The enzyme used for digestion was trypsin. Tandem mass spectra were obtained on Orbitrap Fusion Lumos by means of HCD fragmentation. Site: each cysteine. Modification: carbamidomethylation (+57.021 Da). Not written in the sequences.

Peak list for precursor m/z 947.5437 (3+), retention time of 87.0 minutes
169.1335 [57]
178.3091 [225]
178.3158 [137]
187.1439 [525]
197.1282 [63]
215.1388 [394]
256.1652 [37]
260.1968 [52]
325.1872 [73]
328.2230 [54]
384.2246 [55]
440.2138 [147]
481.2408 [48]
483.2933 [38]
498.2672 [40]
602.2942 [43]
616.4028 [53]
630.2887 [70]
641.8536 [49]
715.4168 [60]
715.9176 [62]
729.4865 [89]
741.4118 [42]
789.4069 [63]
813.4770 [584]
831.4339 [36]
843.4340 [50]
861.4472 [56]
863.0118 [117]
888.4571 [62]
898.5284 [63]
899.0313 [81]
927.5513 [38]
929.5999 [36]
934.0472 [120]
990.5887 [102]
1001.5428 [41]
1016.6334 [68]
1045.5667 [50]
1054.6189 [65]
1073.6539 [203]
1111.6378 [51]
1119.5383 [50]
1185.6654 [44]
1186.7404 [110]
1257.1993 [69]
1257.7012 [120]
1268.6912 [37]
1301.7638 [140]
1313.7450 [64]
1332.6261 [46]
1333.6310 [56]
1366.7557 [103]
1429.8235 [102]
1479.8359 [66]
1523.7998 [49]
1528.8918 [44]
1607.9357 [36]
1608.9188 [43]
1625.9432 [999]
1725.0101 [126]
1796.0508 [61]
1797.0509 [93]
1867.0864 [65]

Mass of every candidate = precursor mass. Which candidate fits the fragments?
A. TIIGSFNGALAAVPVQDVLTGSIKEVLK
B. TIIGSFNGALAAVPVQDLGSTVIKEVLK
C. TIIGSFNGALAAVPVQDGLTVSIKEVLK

Option B. Looking at matched b and y ions, we get 25 for A, 28 for B and 26 for C.

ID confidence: secure, 99%
Assignments: y2 (260.20) | y5 (616.40) | y6 (729.49) | y8 (929.60) | y9 (1016.63) | y10 (1073.65) | y11 (1186.74) | y12 (1301.76) | y13 (1429.82) | y13 2+ (715.42) | y14 (1528.89) | y15 (1625.94) | y15 2+ (813.48) | y16 (1725.01) | y16 2+ (863.01) | y17 (1796.05) | y17 2+ (898.53) | y18 (1867.09) | y18 2+ (934.05) | y19 2+ (990.59) | y21 2+ (1054.62) | y22 2+ (1111.64) | y25 2+ (1257.20) | y26 2+ (1313.75) | b2 (215.14) | b3 (328.22) | b9 (861.45) | b11 (1045.57) | y15-H2O (1607.94) | y15-NH3 (1608.92) | b2-H2O (197.13) | b9-H2O (843.43) | a2 (187.14) | int(ALA) (256.17) | int(PVQ) (325.19) | int(PVQD) (440.21) | y13 2+ M+1 (715.92) | y17 2+ M+1 (899.03) | y25 2+ M+1 (1257.70) | y17 M+1 (1797.05)